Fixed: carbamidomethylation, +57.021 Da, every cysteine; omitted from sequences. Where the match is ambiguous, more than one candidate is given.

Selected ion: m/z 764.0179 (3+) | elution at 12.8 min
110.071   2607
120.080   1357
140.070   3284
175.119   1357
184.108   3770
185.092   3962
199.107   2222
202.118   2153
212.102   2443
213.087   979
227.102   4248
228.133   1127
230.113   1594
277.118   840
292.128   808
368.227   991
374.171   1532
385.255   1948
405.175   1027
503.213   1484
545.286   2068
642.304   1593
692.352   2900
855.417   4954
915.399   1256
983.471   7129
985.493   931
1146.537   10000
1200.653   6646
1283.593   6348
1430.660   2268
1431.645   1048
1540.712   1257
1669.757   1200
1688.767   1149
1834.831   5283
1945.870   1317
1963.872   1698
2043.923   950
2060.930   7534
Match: QTPEFEQFHYQYFCPLR, 99%
Calculated monoisotopic mass: 2289.0313 Da; Explained intensity: 76%; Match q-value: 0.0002
Peak annotations: immonium H = 110.071, immonium F = 120.080, y1 = 175.119, internal TP = 199.107, a2 = 202.118, b2-H2O = 212.102, b2-NH3 = 213.087, internal PE = 227.102, b2 = 230.113, internal EF = 277.118, internal YQ = 292.128, y3-NH3 = 368.227, internal PEF = 374.171, y3 = 385.255, internal FEQ = 405.175, internal PEFE = 503.213, y4 = 545.286, y9^2 = 642.304, y5 = 692.352, y6 = 855.417, y7 = 983.471, y8 = 1146.537, y9 = 1283.593, y10 = 1430.660, y12-H2O = 1669.757, y13 = 1834.831, y14-H2O = 1945.870, y14 = 1963.872, y15 = 2060.930

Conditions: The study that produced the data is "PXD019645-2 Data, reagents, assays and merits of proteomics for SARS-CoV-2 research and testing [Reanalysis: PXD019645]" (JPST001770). Protease for the digest: trypsin. Mass spectrometer used: Orbitrap Fusion Lumos.